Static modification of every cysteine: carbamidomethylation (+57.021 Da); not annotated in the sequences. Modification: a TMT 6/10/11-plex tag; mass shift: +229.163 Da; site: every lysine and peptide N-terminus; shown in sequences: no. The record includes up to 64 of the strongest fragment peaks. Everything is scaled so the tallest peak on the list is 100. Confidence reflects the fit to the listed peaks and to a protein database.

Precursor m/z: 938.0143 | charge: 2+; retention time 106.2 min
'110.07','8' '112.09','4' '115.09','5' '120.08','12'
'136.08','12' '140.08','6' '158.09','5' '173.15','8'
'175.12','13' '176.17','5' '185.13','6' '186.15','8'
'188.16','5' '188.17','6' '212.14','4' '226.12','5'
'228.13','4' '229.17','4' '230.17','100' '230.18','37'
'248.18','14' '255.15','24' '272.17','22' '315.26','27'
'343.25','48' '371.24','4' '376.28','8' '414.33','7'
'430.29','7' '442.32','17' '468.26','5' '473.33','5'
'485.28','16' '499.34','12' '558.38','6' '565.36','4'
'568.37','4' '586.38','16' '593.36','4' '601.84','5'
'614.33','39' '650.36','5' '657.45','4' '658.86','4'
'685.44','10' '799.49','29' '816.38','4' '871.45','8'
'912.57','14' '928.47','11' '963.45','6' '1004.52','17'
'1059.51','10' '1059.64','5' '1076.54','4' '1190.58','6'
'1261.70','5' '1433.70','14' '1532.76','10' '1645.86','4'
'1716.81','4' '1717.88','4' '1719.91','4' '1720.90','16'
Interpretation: LVGSVNLFSDENVPR, probability 0.99
Modified residues: only the fixed ones; Chemical formula: C80[13C]4H136N21[15N]O26; Monoisotopic mass: 1874.0101 Da; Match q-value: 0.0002; Precursor neutral mass: 1874.014 Da
Fragment annotation:
112.09: Imm-R-17
120.08: Imm-F
158.09: y1-17
175.12: y1
228.13: int(NL)
230.17: whole tag
255.15: y2-17
272.17: y2
315.26: a1
343.25: b1
371.24: y3
414.33: a2
442.32: b2
468.26: y4-17
485.28: y4
499.34: b3
558.38: a4
568.37: b4-18
586.38: b4
614.33: y5
657.45: a5
685.44: b5
799.49: b6
816.38: y7
912.57: b7
963.45: y8
1059.51: y9-17
1059.64: b8
1076.54: y9
1190.58: y10
1261.70: b10
1433.70: y13
1532.76: y14

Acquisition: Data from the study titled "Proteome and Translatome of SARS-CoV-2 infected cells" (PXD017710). Derived from Homo sapiens. The sample: run type: fraction series; material: cells; fraction: 5. Enzyme: trypsin. Mass spectrometer Q Exactive HF, fragmentation HCD.